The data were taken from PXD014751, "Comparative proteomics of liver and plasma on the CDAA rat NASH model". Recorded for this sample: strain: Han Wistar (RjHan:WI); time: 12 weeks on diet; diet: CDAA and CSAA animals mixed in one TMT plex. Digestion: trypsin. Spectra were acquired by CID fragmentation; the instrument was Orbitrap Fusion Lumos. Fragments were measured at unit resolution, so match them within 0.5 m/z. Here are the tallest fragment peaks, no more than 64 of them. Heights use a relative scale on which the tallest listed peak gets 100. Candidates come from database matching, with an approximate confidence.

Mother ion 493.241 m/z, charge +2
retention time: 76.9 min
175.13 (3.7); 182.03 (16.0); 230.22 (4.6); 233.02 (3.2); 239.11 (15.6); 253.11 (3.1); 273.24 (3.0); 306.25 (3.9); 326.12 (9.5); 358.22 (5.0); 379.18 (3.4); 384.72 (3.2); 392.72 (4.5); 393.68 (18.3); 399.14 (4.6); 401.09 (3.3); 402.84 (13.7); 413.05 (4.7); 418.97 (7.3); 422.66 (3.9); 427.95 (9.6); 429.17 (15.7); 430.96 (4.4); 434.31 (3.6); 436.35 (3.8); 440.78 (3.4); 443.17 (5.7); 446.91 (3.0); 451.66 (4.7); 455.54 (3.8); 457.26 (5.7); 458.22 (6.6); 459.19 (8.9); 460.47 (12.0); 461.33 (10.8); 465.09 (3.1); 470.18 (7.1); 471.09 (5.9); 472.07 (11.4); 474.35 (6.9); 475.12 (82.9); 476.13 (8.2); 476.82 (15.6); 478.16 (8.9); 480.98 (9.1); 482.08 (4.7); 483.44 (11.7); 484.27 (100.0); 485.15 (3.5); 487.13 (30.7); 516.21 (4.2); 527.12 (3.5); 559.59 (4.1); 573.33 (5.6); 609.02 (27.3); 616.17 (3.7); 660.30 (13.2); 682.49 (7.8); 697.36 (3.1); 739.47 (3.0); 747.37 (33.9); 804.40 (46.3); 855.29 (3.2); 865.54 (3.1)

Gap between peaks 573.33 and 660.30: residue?
The residue matching the gap of 86.97 is serine (S), residue mass 87.03.

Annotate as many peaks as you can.
y1 at 182.03, y2 at 239.11, y3 at 326.12, y4 at 413.05, y5 at 470.18, y6 at 527.12, b2 at 358.22, b3 at 459.19, b4 at 516.21, b5 at 573.33, b6 at 660.30, b7 at 747.37, b8 at 804.40, a1 at 273.24, precursor-H2O 2+ at 484.27

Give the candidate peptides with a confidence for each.
(tmt)-AGTGGSSGY, probability 0.99

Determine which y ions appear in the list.
y1, y2, y3, y4, y5 and y6.